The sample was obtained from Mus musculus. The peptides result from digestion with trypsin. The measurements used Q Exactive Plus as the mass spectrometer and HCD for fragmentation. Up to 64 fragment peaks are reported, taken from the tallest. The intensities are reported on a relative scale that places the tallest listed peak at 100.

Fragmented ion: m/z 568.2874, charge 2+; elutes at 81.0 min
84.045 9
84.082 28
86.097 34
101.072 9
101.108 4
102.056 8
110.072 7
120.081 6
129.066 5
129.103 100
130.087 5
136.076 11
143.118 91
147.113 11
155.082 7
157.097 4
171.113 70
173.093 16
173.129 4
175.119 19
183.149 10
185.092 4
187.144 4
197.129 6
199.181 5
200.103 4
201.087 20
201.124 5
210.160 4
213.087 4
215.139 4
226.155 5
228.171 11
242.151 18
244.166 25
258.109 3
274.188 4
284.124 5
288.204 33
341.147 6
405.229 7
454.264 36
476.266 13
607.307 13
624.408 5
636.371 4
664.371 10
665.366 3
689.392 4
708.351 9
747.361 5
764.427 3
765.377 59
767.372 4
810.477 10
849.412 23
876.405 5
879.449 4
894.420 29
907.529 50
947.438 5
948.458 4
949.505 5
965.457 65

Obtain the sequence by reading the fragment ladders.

Precursor m/z 568.2874 at 2+ works out to 1134.560 Da neutral mass.

y ladder (C-terminus first), start = water + proton (19.018):
y1 175.119: +156.101 = R
y2 274.188: +99.069 = V
y3 405.229: +131.041 = M
y4 476.266: +71.037 = A
y5 607.307: +131.041 = M
y6 708.351: +101.044 = T
y7 765.377: +57.026 = G
y8 894.420: +129.043 = E
y9 965.457: +71.037 = A
From the last y ion up to MH+: 170.11 = a gap that may be A + V, or G + L/I (this step gives no order)

Here is the b series, read from the N-terminus and starting from a proton (1.007):
b2 171.113: +170.106 = a gap that may be A + V, or G + L/I (this step gives no order)
b3 242.151: +71.038 = A

Reading, N- to C-terminus: (170.106 Da)AEGTMAMVR (unresolved stretches are given as masses).

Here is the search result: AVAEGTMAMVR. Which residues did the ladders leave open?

The gap of 170.106 is AV, calculated 170.106.
Peptide mass: 1134.553 Da (calculated).

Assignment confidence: very strong, 99%
Peak assignments: y1 at 175.119, y2 at 274.188, y3 at 405.229, y4 at 476.266, y5 at 607.307, y6 at 708.351, y7 at 765.377, y8 at 894.420, y9 at 965.457, b2 at 171.113, b3 at 242.151, y7-H2O at 747.361, y8-H2O at 876.405, y9-H2O at 947.438, a2 at 143.118, AE-CO internal at 173.093, AE internal at 201.087, AEG internal at 258.109, Imm-E-H2O at 84.045, Imm-E at 102.056